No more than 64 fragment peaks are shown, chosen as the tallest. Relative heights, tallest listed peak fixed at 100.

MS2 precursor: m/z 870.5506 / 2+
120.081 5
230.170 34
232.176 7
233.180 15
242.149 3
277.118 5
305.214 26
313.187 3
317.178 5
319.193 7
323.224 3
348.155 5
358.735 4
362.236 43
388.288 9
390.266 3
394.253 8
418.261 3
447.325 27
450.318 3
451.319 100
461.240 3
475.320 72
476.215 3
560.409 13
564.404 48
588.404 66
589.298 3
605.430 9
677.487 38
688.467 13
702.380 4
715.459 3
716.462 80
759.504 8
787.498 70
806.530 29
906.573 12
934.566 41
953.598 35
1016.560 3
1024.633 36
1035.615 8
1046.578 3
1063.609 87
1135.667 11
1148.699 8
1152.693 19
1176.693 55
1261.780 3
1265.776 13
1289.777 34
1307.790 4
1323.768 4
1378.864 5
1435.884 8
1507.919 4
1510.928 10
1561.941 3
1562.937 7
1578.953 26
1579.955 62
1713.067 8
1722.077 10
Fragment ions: 120.08: imm F; 242.15: int. LQ; 277.12: int. FE; 305.21: whole tag; 313.19: int. LQA; 348.16: int. AFE; 362.24: b1+; 447.33: a2+; 451.32: y1+; 461.24: int. AFEL; 475.32: b2+; 476.22: int. QAFE; 560.41: a3+; 564.40: y2+; 588.40: b3+; 677.49: y3+; 688.47: a4+; 716.46: b4+; 759.50: a5+; 787.50: b5+; 806.53: y4+; 906.57: a6+; 934.57: b6+; 953.60: y5+; 1024.63: y6+; 1035.62: a7+; 1046.58: b7-NH3+; 1063.61: b7+; 1135.67: y7-NH3+; 1148.70: a8+; 1152.69: y7+; 1176.69: b8+; 1261.78: a9+; 1265.78: y8+; 1289.78: b9+; 1378.86: y9+
Potential peptides: {"[TMTpro]-GLLQAFELLK[TMTpro]": "99%"}
PTMs: a TMTpro tag on the N-terminus and a TMTpro tag on K10 | Chemical formula: C70[13C]14H140N14[15N]4O20 | Calculated mass: 1739.0842 Da | Precursor error: +1.4 ppm | Bonds covered: 9 of 9 | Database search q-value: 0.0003 | Source protein: Titin (Ttn, A2ASS6) | Taxon: Mus musculus | Precursor neutral mass: 1739.087 Da | Residues the ladder does not order: none

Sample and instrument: Taxonomy: Mus musculus. Recorded for this sample: strain: C57BL/6J; genotype: wild type; mixed in run: ages 6, 15, 24 and 30 months. Proteolysis was carried out with trypsin. Analysis was carried out on Orbitrap Fusion Lumos.